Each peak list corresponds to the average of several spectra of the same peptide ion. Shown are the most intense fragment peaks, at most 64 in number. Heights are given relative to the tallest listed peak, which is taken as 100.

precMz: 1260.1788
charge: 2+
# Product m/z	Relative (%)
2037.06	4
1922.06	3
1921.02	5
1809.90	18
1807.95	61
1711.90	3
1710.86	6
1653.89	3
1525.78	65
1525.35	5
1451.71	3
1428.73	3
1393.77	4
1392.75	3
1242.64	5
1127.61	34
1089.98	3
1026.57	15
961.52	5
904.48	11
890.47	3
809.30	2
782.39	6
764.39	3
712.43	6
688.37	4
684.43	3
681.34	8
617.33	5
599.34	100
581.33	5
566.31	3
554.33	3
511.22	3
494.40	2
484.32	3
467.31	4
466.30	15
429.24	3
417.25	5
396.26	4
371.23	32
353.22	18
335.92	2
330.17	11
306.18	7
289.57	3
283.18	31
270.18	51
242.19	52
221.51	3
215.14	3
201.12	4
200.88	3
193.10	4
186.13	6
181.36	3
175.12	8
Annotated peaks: y1 = 175.12; y3 = 417.25; y5 = 617.33; y6 = 688.37; y9 = 1026.57; y10 = 1127.61; y11 = 1242.64; y12 = 1428.73; y13 = 1525.78; y14 = 1653.89; y16 = 1807.95; y16 2+ = 904.48; y17 = 1921.02; b2 = 270.18; b3 = 371.23; b4 = 484.32; b5 = 599.34; b6 = 712.43; b12 = 1392.75; b3-H2O = 353.22; b4-H2O = 466.30; b5-H2O = 581.33; a2 = 242.19; a6 = 684.43; internal GK = 186.13; internal VT = 201.12; internal TL = 215.14; internal PGK = 283.18; internal TLD = 330.17; internal IPGK = 396.26; internal VTLD = 429.24; internal PGKPW = 566.31; internal PGKPWD = 681.34; b4-H2O isotope = 467.31; b12 isotope = 1393.77
Hits:
1. (+57.02)-IVTLDIPGKPWDTPQLAAELER (confident, 99%)
Modifications: carbamidomethylation on the N-terminus; Formula: C114H183N29O35; Taxon: Escherichia coli; Order not fixed by the main ion series: I1-V2, P7-G8, P14-L16, A18-E19, L20-E21

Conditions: In terms of species, the sample is from Escherichia coli. Precursors were fragmented using HCD.